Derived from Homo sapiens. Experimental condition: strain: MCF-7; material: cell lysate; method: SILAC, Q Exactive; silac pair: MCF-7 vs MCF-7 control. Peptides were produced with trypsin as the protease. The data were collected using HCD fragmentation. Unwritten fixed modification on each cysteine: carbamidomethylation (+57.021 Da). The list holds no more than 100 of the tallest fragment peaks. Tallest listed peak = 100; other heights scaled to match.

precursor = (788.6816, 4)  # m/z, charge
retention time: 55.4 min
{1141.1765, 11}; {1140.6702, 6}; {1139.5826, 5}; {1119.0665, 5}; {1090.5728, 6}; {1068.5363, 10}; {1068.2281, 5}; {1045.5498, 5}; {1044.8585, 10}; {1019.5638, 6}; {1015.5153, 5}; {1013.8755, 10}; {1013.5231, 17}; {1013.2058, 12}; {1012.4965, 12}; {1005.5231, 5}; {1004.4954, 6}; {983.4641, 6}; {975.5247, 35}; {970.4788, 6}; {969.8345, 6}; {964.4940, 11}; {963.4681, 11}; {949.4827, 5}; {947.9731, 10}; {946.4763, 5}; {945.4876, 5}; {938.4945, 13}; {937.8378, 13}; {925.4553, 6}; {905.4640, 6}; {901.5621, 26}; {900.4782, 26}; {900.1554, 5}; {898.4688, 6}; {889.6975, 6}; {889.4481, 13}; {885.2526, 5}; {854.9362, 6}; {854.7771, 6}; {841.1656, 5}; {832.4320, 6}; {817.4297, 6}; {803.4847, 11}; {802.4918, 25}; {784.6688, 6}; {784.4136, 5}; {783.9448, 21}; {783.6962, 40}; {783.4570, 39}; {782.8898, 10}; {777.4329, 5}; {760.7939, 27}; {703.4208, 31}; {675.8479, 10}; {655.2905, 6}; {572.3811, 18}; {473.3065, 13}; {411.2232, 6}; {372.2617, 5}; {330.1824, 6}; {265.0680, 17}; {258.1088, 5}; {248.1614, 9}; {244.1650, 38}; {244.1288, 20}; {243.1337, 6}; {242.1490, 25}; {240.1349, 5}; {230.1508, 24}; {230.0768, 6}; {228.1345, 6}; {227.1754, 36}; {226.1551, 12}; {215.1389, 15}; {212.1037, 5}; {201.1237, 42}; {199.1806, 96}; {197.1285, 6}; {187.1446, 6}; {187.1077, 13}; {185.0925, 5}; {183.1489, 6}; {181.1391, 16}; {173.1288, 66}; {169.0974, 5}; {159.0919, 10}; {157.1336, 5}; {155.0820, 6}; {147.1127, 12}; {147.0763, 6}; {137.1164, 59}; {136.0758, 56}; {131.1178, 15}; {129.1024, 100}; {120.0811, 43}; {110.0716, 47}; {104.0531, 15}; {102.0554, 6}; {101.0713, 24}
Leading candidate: ILN[Deamidated]DDTALKEYKIDEKNFVVVMVTKPK
Chance of being right: 0.75
Competing matches: ILNDDTALKEYKIDEKN[Deamidated]FVVVMVTKPK (0.10)
Matched peaks (best match):
- 102.0554: immonium E
- 104.0531: immonium M
- 120.0811: immonium F
- 129.1024: y1-H2O
- 136.0758: immonium Y
- 147.1127: y1
- 199.1806: a2
- 226.1551: y2-H2O
- 227.1754: b2
- 244.1650: y2
- 330.1824: int(VVM)
- 372.2617: y3
- 473.3065: y4
- 572.3811: y5
- 655.2905: b6-H2O
- 703.4208: y6
- 784.4136: p-NH3^4+
- 784.6688: p-NH3^4+ iso1
- 802.4918: y7
- 817.4297: b14^2+
- 901.5621: y8
- 1013.5231: y26^3+
- 1019.5638: y17^2+